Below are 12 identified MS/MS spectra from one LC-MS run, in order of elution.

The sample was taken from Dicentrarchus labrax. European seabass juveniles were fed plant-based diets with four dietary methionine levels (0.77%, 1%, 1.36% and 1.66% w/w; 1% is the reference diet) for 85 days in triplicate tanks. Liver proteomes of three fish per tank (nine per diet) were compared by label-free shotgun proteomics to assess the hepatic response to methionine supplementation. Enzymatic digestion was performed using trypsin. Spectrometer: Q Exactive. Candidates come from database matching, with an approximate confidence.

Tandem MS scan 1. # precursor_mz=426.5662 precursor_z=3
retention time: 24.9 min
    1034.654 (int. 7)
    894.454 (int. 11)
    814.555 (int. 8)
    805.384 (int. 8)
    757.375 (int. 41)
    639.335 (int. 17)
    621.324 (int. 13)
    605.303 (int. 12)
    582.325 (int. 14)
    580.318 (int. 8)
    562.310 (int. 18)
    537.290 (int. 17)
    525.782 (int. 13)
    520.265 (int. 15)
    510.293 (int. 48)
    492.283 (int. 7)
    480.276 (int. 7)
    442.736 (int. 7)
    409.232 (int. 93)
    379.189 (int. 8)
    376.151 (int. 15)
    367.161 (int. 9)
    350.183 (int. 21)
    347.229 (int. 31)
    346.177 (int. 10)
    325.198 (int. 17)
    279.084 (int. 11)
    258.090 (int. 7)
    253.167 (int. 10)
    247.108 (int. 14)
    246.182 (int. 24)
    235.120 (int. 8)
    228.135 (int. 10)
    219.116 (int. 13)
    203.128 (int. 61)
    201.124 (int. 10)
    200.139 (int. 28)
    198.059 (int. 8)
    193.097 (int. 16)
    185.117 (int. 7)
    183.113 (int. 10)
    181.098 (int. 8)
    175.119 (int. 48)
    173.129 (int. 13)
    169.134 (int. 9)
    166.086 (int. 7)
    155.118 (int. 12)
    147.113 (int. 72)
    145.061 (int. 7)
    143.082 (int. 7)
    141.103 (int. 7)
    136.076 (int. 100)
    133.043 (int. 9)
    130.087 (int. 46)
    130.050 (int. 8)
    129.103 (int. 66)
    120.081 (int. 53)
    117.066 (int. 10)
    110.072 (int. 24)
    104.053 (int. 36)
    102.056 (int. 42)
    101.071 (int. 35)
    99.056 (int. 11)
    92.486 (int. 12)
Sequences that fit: {"NLRPGTEYTVK": "high, 99%"}
PTMs: none
Backbone bonds with an ion: 8 of 10
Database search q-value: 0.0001
Source protein: Fibronectin (fn1b, A0A8C4NUH6)
Residues the ladder does not order: P4-T6
Assignments:
- 147.113: y(1)+
- 246.182: y(2)+
- 347.229: y(3)+
- 510.293: y(4)+
- 639.335: y(5)+
- 894.454: y(8)+
- 525.782: y(9)++
- 582.325: y(10)++
- 228.135: b(2)+
- 129.103: y(1)-H2O+
- 130.087: y(1)-NH3+
- 492.283: y(4)-H2O+
- 621.324: y(5)-H2O+
- 200.139: a(2)+
- 102.056: imm. E
- 136.076: imm. Y

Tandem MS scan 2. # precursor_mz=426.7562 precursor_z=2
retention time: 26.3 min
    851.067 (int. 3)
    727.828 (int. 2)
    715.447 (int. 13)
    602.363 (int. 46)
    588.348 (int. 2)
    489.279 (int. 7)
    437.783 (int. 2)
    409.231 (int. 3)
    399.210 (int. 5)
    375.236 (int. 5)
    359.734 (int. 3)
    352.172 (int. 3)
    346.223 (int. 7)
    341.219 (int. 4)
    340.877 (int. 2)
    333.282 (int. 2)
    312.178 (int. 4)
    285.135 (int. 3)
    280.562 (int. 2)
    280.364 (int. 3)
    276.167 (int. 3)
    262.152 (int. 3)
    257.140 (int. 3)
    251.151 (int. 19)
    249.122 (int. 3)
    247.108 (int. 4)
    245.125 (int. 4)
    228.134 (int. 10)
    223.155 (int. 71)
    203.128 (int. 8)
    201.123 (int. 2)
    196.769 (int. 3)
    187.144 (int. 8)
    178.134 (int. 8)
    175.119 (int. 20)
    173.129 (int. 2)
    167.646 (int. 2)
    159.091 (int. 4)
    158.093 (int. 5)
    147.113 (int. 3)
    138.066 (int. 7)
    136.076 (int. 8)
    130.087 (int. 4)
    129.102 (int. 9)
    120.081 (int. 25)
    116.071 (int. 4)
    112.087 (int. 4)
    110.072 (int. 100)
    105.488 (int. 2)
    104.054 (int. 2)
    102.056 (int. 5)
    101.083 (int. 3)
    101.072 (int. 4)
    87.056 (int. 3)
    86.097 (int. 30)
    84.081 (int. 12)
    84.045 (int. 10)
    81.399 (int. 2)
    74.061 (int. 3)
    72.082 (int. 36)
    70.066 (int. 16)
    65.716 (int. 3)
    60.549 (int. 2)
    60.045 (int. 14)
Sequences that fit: {"HILNISR": "high, 99%"}
PTMs: none
Backbone bonds with an ion: 6 of 6
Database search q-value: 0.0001
Residues the ladder does not order: none
Assignments:
- 175.119: y(1)+
- 262.152: y(2)+
- 375.236: y(3)+
- 489.279: y(4)+
- 602.363: y(5)+
- 715.447: y(6)+
- 251.151: b(2)+
- 158.093: y(1)-NH3+
- 245.125: y(2)-NH3+
- 346.223: b(3)-H2O+
- 223.155: a(2)+
- 173.129: IS-CO internal
- 201.123: IS internal
- 228.134: LN internal
- 341.219: ILN internal
- 60.045: imm. S
- 86.097: imm. L/I
- 87.056: imm. N
- 110.072: imm. H
- 112.087: imm. R-NH3

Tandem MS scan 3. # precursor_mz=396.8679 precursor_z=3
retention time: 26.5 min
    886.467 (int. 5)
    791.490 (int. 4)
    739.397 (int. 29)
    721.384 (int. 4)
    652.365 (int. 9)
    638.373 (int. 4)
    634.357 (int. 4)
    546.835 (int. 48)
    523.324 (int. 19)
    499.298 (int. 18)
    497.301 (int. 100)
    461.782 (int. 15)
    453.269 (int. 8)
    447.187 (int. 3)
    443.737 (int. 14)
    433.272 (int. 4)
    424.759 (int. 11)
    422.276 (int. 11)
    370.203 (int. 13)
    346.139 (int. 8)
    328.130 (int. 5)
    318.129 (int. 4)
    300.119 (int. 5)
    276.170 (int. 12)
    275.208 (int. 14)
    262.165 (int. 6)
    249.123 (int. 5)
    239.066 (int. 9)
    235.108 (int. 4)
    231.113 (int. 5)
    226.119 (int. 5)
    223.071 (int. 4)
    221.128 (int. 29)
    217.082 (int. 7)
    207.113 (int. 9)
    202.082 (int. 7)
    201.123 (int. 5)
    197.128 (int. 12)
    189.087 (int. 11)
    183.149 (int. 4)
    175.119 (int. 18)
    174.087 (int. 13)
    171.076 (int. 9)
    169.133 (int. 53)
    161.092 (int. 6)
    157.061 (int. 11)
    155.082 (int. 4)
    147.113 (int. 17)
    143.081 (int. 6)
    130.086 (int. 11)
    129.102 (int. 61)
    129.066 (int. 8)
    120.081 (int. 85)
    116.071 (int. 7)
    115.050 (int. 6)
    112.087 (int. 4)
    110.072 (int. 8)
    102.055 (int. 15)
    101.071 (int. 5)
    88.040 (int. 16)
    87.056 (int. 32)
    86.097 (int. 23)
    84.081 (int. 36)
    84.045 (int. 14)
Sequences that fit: {"NSTFSETFKK": "high, 99%"}
PTMs: none
Backbone bonds with an ion: 8 of 9
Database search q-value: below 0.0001
Source protein: Transketolase (tktb, A0A8C4HB22)
Residues the ladder does not order: N1-S2
Assignments:
- 147.113: y(1)+
- 275.208: y(2)+
- 422.276: y(3)+
- 523.324: y(4)+
- 262.165: y(4)++
- 652.365: y(5)+
- 739.397: y(6)+
- 370.203: y(6)++
- 886.467: y(7)+
- 443.737: y(7)++
- 202.082: b(2)+
- 129.102: y(1)-H2O+
- 130.086: y(1)-NH3+
- 634.357: y(5)-H2O+
- 721.384: y(6)-H2O+
- 87.056: a(1)+
- 174.087: a(2)+
- 300.119: SET-H2O internal
- 318.129: SET internal
- 84.045: imm. E-H2O
- 84.081: imm. K-NH3
- 102.055: imm. E
- 120.081: imm. F

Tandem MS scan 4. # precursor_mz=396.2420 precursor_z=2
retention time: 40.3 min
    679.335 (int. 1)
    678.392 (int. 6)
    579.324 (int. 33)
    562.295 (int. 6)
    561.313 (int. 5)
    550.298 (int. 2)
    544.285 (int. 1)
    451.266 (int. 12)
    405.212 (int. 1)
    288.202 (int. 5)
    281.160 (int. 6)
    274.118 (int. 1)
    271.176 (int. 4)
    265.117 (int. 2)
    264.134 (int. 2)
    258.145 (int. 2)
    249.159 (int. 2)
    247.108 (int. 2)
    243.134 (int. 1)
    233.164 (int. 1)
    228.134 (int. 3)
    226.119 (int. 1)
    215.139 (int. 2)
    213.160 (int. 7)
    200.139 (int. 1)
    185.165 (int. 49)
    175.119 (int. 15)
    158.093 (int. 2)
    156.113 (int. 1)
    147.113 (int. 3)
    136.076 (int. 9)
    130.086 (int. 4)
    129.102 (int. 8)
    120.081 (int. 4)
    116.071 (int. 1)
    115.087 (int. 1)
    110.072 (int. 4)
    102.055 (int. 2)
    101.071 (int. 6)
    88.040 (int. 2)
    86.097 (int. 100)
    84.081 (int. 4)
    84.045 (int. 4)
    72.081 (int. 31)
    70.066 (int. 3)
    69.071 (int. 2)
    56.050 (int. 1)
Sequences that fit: {"LVSFGLR": "fairly high, 85%", "something unlisted": "very low, 15%"}
PTMs: none
Backbone bonds with an ion: 4 of 6
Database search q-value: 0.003
Source protein: Protein-glutamine gamma-glutamyltransferase 2 (LOC127377335, A0A8C4ER17)
Residues the ladder does not order: S3-G5
Assignments:
- 175.119: y(1)+
- 288.202: y(2)+
- 579.324: y(5)+
- 678.392: y(6)+
- 213.160: b(2)+
- 158.093: y(1)-NH3+
- 271.176: y(2)-NH3+
- 561.313: y(5)-H2O+
- 562.295: y(5)-NH3+
- 281.160: y(5)-H2O++
- 185.165: a(2)+
- 405.212: SFGL internal
- 72.081: imm. V
- 86.097: imm. L/I
- 120.081: imm. F

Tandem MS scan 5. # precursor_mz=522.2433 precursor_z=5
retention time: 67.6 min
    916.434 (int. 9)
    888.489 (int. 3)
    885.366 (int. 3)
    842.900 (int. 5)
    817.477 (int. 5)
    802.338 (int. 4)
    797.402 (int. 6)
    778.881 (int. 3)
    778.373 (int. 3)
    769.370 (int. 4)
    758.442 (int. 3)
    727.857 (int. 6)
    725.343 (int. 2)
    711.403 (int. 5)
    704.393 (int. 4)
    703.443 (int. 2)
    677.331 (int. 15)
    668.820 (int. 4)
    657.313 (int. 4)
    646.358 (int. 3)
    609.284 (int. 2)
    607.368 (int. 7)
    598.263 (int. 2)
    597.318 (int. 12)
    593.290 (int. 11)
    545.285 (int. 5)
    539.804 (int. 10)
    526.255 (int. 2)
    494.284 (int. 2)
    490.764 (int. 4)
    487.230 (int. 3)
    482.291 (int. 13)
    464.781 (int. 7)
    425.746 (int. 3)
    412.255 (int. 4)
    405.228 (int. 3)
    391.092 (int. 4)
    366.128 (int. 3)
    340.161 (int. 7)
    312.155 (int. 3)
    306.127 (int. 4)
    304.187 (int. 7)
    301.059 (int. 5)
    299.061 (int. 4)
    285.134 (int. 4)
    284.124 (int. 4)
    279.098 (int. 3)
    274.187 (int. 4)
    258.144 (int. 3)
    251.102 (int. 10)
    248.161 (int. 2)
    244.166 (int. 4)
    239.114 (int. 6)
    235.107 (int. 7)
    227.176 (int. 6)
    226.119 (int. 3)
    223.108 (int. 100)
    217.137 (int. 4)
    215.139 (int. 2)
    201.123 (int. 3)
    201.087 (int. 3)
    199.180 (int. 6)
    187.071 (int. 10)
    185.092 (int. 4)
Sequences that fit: {"SYDATTHFETTC(cam)DDIKDIYRR": "high, 99%"}
PTMs: carbamidomethylation on C12
Backbone bonds with an ion: 13 of 20
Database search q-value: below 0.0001
Residues the ladder does not order: S1-Y2, A4-H7, K16-D17, Y19-R21
Assignments:
- 494.284: y(3)+
- 607.368: y(4)+
- 304.187: y(4)++
- 425.746: y(6)++
- 482.291: y(7)++
- 539.804: y(8)++
- 597.318: y(9)++
- 677.331: y(10)++
- 727.857: y(11)++
- 778.373: y(12)++
- 842.900: y(13)++
- 916.434: y(14)++
- 251.102: b(2)+
- 366.128: b(3)+
- 668.820: y(10)-NH3++
- 769.370: y(12)-H2O++
- 223.108: a(2)+
- 187.071: DA internal
- 239.114: TH internal
- 279.098: YD internal
- 285.134: HF internal
- 340.161: TTH internal
- 391.092: C(cam)DD internal
- 487.230: TTHF internal
- 778.881: y(12)++ M+1

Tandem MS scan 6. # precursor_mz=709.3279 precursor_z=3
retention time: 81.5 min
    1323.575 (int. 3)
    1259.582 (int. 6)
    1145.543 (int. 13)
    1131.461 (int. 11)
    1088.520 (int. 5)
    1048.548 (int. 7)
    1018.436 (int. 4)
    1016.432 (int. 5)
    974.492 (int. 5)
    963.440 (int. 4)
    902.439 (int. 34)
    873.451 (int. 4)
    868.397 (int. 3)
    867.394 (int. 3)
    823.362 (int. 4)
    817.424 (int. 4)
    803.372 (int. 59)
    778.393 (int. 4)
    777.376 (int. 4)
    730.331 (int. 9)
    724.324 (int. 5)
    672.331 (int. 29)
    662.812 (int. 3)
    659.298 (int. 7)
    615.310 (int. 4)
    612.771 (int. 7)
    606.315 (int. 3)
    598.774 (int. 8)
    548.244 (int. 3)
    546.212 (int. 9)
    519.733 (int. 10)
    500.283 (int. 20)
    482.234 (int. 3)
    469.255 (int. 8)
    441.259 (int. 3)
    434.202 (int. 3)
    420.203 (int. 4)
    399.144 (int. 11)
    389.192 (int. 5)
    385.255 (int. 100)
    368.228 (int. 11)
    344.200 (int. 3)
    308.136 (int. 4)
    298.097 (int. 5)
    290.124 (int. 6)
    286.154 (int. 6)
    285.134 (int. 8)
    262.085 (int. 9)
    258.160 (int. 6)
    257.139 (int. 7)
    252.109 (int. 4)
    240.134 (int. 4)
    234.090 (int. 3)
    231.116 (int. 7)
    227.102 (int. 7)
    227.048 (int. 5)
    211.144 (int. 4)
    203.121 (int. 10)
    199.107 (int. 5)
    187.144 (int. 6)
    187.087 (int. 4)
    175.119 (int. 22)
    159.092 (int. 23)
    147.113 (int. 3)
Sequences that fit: {"TC(cam)HFLAHNGWVMGDDPLR": "high, 99%"}
PTMs: carbamidomethylation on C2
Backbone bonds with an ion: 15 of 17
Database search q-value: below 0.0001
Source protein: Glycogen debranching enzyme (agla, A0A8C4DB78)
Residues the ladder does not order: T1-C2, P16-L17
Assignments:
- 175.119: y(1)+
- 385.255: y(3)+
- 500.283: y(4)+
- 615.310: y(5)+
- 672.331: y(6)+
- 803.372: y(7)+
- 902.439: y(8)+
- 1088.520: y(9)+
- 1145.543: y(10)+
- 1259.582: y(11)+
- 262.085: b(2)+
- 399.144: b(3)+
- 546.212: b(4)+
- 659.298: b(5)+
- 730.331: b(6)+
- 867.394: b(7)+
- 434.202: b(7)++
- 519.733: b(9)++
- 612.771: b(10)++
- 368.228: y(3)-NH3+
- 234.090: a(2)+
- 203.121: VM-CO internal
- 211.144: PL internal
- 231.116: VM internal
- 252.109: HN internal
- 257.139: HF-CO internal
- 258.160: WV-CO internal
- 285.134: HF internal
- 286.154: WV internal
- 298.097: C(cam)H internal
- 469.255: HFLA internal
- 159.092: imm. W
- 868.397: b(7)+ M+1

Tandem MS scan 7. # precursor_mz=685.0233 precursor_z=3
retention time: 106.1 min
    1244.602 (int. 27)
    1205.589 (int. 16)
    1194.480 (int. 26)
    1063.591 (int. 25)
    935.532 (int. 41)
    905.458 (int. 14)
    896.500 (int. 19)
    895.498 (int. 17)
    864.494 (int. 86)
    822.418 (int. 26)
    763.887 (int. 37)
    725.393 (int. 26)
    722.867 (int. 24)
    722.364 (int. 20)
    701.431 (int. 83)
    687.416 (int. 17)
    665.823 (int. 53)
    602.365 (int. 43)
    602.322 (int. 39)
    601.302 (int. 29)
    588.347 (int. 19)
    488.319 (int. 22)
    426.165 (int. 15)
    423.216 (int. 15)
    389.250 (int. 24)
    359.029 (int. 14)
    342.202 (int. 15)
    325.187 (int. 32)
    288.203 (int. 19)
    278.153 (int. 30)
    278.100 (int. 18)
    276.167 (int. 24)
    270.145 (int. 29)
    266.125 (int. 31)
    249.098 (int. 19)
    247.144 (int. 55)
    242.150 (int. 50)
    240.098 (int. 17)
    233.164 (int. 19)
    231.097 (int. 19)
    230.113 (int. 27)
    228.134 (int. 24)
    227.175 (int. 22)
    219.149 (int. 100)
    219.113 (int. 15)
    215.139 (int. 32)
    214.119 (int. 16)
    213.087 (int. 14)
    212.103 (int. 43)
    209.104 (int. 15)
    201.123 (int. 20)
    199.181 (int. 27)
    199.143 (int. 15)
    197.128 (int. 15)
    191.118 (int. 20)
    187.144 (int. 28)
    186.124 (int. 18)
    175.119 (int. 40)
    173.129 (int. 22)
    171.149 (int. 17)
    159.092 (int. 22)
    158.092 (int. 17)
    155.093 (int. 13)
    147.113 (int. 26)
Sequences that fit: {"VFIQLAHSSFTGYPNLMK": "fairly high, 90%"}
PTMs: none
Backbone bonds with an ion: 6 of 17
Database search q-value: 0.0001
Residues the ladder does not order: V1-F2, I3-H7, S9-T11, G12-L16
Assignments:
- 147.113: y(1)+
- 278.153: y(2)+
- 822.418: y(7)+
- 1244.602: y(11)+
- 247.144: b(2)+
- 896.500: b(8)+
- 905.458: y(8)-H2O+
- 219.149: a(2)+

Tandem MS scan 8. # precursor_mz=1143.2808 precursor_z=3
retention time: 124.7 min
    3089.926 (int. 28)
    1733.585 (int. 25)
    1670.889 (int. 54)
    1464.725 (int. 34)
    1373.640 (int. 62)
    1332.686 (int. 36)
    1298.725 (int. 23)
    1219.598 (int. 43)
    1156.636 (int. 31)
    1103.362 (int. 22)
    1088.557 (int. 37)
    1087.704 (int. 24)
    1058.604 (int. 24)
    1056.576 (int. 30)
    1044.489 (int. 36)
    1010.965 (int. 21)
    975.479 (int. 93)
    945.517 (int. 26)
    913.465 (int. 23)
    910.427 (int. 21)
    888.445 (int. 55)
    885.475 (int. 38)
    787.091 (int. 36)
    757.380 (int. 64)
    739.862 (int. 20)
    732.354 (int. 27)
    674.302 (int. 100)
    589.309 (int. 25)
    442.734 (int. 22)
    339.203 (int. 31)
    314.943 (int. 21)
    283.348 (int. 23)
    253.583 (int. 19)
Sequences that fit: {"RVFADKEVILSGGAINSPQLLMLSGVGNADDLK": "fairly high, 90%"}
PTMs: none
Backbone bonds with an ion: 9 of 32
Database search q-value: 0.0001
Source protein: Choline dehydrogenase (chdh, A0A8P4KQV1)
Residues the ladder does not order: R1-D5, K6-V8, L10-L20, G25-V26, G27-K33
Assignments:
- 732.354: y(7)+
- 888.445: y(9)+
- 975.479: y(10)+
- 1088.557: y(11)+
- 1219.598: y(12)+
- 1332.686: y(13)+
- 589.309: b(5)+
- 945.517: b(8)+
- 1058.604: b(9)+
- 1298.725: b(12)-NH3+
- 339.203: PQL internal

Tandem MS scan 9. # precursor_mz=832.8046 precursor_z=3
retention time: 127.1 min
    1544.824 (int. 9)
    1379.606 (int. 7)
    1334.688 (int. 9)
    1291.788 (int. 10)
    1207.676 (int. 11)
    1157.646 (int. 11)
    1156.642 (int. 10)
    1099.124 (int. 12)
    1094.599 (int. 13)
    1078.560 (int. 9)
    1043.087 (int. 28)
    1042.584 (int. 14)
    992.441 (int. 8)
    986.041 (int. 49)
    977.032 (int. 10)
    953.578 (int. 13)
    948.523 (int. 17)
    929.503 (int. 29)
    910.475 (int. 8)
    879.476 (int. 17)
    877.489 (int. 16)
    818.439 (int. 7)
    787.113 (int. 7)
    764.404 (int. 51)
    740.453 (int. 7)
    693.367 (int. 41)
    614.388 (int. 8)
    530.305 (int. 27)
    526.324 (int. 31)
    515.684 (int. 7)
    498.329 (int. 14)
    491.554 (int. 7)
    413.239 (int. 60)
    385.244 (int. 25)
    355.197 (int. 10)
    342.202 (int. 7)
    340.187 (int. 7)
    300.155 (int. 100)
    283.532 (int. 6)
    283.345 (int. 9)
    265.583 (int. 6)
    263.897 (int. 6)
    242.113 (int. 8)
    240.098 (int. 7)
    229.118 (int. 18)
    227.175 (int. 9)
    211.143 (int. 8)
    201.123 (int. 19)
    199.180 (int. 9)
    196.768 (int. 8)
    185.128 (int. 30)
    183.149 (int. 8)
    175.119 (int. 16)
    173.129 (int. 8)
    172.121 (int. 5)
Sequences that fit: {"ALDLILTGRPIGAQEALAYGLANR": "high, 99%"}
PTMs: none
Backbone bonds with an ion: 13 of 23
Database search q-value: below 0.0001
Residues the ladder does not order: A1-L2, G8-R9, P10-E15, G20-N23
Assignments:
- 175.119: y(1)+
- 530.305: y(5)+
- 693.367: y(6)+
- 764.404: y(7)+
- 877.489: y(8)+
- 948.523: y(9)+
- 929.503: y(18)++
- 986.041: y(19)++
- 1042.584: y(20)++
- 1099.124: y(21)++
- 1156.642: y(22)++
- 185.128: b(2)+
- 300.155: b(3)+
- 413.239: b(4)+
- 526.324: b(5)+
- 740.453: b(7)+
- 953.578: b(9)+
- 977.032: y(19)-H2O++
- 385.244: a(4)+
- 498.329: a(5)+
- 183.149: PI-CO internal
- 199.180: LI-CO internal
- 201.123: LD-CO internal
- 211.143: PI internal
- 227.175: LI internal
- 229.118: LD internal
- 342.202: LDL internal
- 1043.087: y(20)++ M+1

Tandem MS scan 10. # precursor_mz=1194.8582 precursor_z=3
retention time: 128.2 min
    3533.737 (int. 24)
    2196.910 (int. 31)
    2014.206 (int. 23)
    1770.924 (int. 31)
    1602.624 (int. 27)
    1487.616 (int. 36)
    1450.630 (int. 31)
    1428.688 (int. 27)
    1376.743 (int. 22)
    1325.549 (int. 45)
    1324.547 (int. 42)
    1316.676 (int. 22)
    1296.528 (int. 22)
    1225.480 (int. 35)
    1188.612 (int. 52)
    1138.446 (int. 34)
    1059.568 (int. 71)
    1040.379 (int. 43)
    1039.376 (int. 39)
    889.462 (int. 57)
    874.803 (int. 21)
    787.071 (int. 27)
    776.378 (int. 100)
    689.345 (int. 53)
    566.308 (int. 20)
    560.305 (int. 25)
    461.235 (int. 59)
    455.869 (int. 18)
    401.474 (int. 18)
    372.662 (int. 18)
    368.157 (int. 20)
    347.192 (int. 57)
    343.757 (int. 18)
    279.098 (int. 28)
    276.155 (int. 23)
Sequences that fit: {"YAEGDKDM(ox)DVSVYDFEEEQQEGLLSEVNAEK": "fairly high, 90%"}
PTMs: oxidation on M8
Backbone bonds with an ion: 10 of 30
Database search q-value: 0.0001
Source protein: Transcriptional repressor CTCF (A0A8C4EM76)
Residues the ladder does not order: Y1-Q19, G22-L23, E30-K31
Assignments:
- 276.155: y(2)+
- 347.192: y(3)+
- 461.235: y(4)+
- 560.305: y(5)+
- 689.345: y(6)+
- 776.378: y(7)+
- 889.462: y(8)+
- 1059.568: y(10)+
- 1188.612: y(11)+
- 1316.676: y(12)+
- 279.098: YD internal

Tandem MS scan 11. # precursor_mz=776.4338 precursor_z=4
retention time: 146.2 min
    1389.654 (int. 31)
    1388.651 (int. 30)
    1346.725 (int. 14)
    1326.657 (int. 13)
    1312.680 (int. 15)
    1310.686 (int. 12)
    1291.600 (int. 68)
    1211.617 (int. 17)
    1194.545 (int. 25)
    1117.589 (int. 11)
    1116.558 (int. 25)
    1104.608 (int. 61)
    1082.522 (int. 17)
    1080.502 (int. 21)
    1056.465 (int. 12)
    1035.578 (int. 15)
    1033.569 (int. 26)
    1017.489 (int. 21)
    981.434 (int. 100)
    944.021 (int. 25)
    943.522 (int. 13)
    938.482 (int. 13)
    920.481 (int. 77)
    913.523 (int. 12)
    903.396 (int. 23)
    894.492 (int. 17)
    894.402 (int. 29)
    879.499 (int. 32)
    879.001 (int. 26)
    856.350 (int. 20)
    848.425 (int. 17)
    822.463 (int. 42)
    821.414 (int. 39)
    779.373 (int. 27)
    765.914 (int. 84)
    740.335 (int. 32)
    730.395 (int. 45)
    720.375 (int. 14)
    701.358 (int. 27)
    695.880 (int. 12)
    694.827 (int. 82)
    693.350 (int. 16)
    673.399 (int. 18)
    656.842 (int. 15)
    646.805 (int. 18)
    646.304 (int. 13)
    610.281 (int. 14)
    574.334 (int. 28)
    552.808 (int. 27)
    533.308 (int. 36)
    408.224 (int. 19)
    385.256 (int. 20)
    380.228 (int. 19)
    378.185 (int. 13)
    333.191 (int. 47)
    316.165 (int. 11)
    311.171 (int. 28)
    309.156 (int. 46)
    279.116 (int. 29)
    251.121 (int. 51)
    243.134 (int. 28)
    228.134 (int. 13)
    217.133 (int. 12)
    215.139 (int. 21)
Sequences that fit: {"VVEHVEQVLAIELLAAC(cam)QGIEFLRPLR": "fairly high, 90%"}
PTMs: carbamidomethylation on C17
Backbone bonds with an ion: 10 of 26
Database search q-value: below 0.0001
Source protein: Histidine ammonia-lyase (hal, A0A8C4IDN4)
Residues the ladder does not order: V1-E6, A16-R24, P25-R27
Assignments:
- 385.256: y(3)+
- 730.395: y(12)++
- 765.914: y(13)++
- 879.001: y(15)++
- 943.522: y(16)++
- 1035.578: y(18)++
- 693.350: b(6)+
- 821.414: b(7)+
- 920.481: b(8)+
- 1033.569: b(9)+
- 1104.608: b(10)+
- 552.808: b(10)++
- 1346.725: b(12)+
- 822.463: b(15)++
- 913.523: y(7)-NH3+
- 879.499: y(15)++ M+1
- 944.021: y(16)++ M+1

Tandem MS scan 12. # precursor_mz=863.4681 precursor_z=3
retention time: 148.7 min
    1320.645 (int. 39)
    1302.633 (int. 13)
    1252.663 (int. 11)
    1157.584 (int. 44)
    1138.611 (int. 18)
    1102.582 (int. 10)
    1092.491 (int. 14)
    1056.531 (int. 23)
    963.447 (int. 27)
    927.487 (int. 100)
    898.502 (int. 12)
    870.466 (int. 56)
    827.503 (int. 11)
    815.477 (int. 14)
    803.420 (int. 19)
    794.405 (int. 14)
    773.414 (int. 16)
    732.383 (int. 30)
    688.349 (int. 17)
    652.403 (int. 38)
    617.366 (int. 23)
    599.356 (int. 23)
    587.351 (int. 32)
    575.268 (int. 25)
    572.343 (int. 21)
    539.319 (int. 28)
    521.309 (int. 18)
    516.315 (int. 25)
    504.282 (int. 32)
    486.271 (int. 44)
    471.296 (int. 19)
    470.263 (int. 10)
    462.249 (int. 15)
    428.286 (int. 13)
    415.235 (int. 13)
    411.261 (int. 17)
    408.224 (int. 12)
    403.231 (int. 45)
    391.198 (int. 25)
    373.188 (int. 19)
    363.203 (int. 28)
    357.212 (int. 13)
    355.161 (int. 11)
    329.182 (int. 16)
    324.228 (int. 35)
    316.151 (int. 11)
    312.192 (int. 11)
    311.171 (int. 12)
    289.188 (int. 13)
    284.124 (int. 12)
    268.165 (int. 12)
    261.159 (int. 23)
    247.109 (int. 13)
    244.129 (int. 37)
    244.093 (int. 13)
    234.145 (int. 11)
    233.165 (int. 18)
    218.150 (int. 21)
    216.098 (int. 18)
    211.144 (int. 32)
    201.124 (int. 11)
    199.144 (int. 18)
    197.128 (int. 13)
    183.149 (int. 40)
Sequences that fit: {"TAAFLLPILSQIYTEGPGEALNAAK": "high, 99%"}
PTMs: none
Backbone bonds with an ion: 16 of 24
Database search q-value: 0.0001
Source protein: RNA helicase (LOC127378872, A0A8P4KSZ0)
Residues the ladder does not order: T1-A3, P7-I8, L9-I12, G18-E19, A24-K25
Assignments:
- 218.150: y(2)+
- 289.188: y(3)+
- 403.231: y(4)+
- 516.315: y(5)+
- 587.351: y(6)+
- 773.414: y(8)+
- 870.466: y(9)+
- 927.487: y(10)+
- 1056.531: y(11)+
- 1157.584: y(12)+
- 1320.645: y(13)+
- 244.129: b(3)+
- 391.198: b(4)+
- 504.282: b(5)+
- 617.366: b(6)+
- 827.503: b(8)+
- 201.124: y(2)-NH3+
- 1302.633: y(13)-H2O+
- 373.188: b(4)-H2O+
- 486.271: b(5)-H2O+
- 599.356: b(6)-H2O+
- 363.203: a(4)+
- 183.149: LP-CO internal
- 211.144: LP internal
- 216.098: SQ internal
- 233.165: FL-CO internal
- 261.159: FL internal
- 284.124: EGP internal
- 311.171: LSQ-H2O internal
- 324.228: LLP internal
- 329.182: LSQ internal
- 355.161: PGEA internal
- 411.261: PILS internal
- 471.296: FLLP internal
- 539.319: PILSQ internal
- 652.403: PILSQI internal